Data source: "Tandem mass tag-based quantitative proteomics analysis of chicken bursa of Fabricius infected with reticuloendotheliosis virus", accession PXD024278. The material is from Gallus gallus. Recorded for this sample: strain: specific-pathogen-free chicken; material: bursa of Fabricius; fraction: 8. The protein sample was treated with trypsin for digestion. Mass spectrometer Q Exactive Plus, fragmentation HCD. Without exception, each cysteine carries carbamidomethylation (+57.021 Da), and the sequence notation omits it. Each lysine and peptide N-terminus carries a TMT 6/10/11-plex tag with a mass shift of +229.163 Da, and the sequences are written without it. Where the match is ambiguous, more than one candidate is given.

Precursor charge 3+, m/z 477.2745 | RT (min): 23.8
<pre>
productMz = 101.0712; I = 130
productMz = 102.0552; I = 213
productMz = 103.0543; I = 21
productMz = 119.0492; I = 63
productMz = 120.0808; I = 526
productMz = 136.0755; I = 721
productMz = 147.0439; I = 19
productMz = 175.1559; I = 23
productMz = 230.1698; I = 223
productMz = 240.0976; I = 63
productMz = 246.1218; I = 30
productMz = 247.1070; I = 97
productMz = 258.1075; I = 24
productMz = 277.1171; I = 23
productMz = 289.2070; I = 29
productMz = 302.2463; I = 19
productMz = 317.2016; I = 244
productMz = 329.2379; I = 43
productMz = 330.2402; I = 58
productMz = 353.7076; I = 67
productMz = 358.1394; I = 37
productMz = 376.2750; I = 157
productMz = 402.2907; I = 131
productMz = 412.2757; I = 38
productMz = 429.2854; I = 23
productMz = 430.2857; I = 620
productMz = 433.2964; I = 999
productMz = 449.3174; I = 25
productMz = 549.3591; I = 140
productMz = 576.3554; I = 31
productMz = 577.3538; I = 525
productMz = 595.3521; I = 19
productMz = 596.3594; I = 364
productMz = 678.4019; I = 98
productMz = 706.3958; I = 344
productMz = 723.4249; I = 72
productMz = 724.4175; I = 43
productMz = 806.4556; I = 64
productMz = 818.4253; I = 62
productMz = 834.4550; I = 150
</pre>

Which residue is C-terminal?
Lysine (K).

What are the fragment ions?
* 376.2750 = y1
* 433.2964 = y2
* 596.3594 = y3
* 724.4175 = y4
* 317.2016 = b1
* 430.2857 = b2
* 577.3538 = b3
* 706.3958 = b4
* 834.4550 = b5
* 412.2757 = b2-H2O
* 289.2070 = a1
* 402.2907 = a2
* 549.3591 = a3
* 678.4019 = a4
* 806.4556 = a5
* 240.0976 = int EQ-H2O
* 258.1075 = int EQ
* 277.1171 = int FE
* 101.0712 = Imm-Q
* 102.0552 = Imm-E
* 120.0808 = Imm-F
* 136.0755 = Imm-Y
* 230.1698 = intact tag

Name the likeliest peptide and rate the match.
SLFEQYGK [99%]